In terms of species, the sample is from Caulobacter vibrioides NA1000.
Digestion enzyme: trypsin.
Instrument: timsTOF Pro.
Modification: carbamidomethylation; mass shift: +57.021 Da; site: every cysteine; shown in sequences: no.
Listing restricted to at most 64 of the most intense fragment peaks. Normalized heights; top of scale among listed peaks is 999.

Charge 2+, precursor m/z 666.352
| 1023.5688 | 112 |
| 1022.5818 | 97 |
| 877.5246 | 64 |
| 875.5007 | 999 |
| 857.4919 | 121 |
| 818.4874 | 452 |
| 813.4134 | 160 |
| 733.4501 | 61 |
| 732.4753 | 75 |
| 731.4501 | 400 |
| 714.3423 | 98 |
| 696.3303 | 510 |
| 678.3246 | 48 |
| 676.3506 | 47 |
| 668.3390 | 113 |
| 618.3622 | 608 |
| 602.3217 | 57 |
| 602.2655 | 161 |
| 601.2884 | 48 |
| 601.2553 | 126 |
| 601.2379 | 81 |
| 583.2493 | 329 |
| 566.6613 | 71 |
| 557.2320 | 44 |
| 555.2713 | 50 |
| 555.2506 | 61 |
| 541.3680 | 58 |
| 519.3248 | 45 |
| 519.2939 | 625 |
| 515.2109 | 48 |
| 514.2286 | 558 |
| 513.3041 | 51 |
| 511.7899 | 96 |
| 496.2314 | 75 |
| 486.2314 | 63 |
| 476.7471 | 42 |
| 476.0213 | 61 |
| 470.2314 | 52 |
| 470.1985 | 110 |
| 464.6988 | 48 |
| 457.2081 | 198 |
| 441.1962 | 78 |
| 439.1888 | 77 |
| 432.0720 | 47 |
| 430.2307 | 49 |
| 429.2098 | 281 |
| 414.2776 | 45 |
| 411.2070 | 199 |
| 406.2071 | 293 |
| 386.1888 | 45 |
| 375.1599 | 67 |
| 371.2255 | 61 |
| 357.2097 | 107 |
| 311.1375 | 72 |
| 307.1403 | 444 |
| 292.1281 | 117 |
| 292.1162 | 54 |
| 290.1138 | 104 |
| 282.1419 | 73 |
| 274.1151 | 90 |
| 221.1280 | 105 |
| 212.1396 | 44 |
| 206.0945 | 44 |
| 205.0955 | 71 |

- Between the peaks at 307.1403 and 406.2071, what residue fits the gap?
  The spacing comes out at 99.0668. That corresponds to valine (V), residue mass 99.0684.

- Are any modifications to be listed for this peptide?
  Yes, the peptide bears cyclisation to pyroglutamate on the N-terminus.

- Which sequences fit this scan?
  1. [Gln->pyro-Glu]-QPTFGSLVLVCK [99%]

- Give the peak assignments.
  875.5007,y8
519.2939,y4
618.3622,y5
514.2286,b5
696.3303,b7-H2O
818.4874,y7
307.1403,y2
731.4501,y6
583.2493,b6-H2O
406.2071,y3
429.2098,a4
457.2081,b4
813.4134,b8
601.2553,b6
857.4919,y8-H2O
292.1281,b3-H2O
357.2097,internal-GSLV
290.1138,y2-NH3
714.3423,b7
1022.5818,y9
511.7899,y9++
282.1419,a3
205.0955,internal-FG
486.2314,a5
602.3217,y11-NH3++

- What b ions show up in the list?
  b4, b5, b6, b7 and b8.

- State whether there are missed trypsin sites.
  It has none.

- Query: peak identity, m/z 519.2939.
  Assignment for m/z 519.2939: y4, i.e. the last 4 residues (LVCK), charge 1+.

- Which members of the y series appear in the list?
  y2, y3, y4, y5, y6, y7, y8 and y9.